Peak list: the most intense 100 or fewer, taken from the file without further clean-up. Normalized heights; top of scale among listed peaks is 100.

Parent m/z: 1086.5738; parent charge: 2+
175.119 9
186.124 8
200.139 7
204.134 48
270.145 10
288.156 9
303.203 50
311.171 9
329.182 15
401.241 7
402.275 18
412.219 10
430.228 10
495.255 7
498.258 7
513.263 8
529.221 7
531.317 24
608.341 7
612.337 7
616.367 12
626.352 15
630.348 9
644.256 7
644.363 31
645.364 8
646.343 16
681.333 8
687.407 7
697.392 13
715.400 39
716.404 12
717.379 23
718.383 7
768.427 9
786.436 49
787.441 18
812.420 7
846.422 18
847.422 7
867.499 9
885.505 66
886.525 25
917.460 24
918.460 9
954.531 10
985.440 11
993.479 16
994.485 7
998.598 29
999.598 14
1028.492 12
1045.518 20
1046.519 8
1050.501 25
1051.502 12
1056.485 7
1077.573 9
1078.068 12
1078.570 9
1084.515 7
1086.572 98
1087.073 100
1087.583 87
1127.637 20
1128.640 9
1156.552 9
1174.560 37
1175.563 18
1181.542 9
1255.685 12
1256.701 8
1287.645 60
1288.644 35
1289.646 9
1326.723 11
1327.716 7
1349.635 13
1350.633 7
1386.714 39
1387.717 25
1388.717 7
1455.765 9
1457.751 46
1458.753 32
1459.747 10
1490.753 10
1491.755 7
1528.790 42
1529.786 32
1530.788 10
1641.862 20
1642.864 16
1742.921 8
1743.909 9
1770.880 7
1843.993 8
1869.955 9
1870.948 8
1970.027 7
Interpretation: KAETTLAAVLEQAEADEVVGK, confident
Modifications: none
Error: +0.4 ppm
Matched intensity: 82%
Protein: Integration host factor-like protein (Partial) putative coiled-coil domain (FRAAL5232, Q0RF83)
Position in protein: 34-54
Precursor neutral mass: 2171.133 Da
Residues whose order the peaks leave open: K1-A2, T5-L6, G20-K21
Peak annotations:
ion	m/z
y2-H2O	186.124
b2	200.139
y2	204.134
y3	303.203
b3-H2O	311.171
b3	329.182
y4	402.275
b4-H2O	412.219
b4	430.228
b5-H2O	513.263
y5	531.317
a6	616.367
b6-H2O	626.352
b6	644.363
b6 13C	645.364
y6	646.343
a7	687.407
b7-H2O	697.392
b7	715.400
b7 13C	716.404
y7	717.379
y7 13C	718.383
b8-H2O	768.427
b8	786.436
b8 13C	787.441
b16-H2O²⁺	812.420
y8	846.422
y8 13C	847.422
b9-H2O	867.499
b9	885.505
y9	917.460
y9 13C	918.460
b10	998.598
b10 13C	999.598
y10-NH3	1028.492
y10	1045.518
y10 13C	1046.519
parent-H2O²⁺	1077.573
parent-H2O²⁺ 13C	1078.068
parent-H2O²⁺ 13C2	1078.570
parent²⁺	1086.572
parent²⁺ 13C	1087.073
parent²⁺ 13C2	1087.583
b11	1127.637
b11 13C	1128.640
y11-H2O	1156.552
y11	1174.560
y11 13C	1175.563
b12	1255.685
y12	1287.645
y12 13C	1288.644
y12 13C2	1289.646
b13	1326.723
b13 13C	1327.716
y13	1386.714
y13 13C	1387.717
y13 13C2	1388.717
b14	1455.765
y14	1457.751
y14 13C	1458.753
y14 13C2	1459.747
y15	1528.790
y15 13C	1529.786
y15 13C2	1530.788
y17	1742.921
b17	1770.880
b18	1869.955
b18 13C	1870.948

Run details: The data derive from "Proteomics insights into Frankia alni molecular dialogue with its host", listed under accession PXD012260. The biological material was derived from Frankia alni ACN14a. The sample: strain: ACN14a. The sample was digested using trypsin. Mass spectrometer: Q Exactive.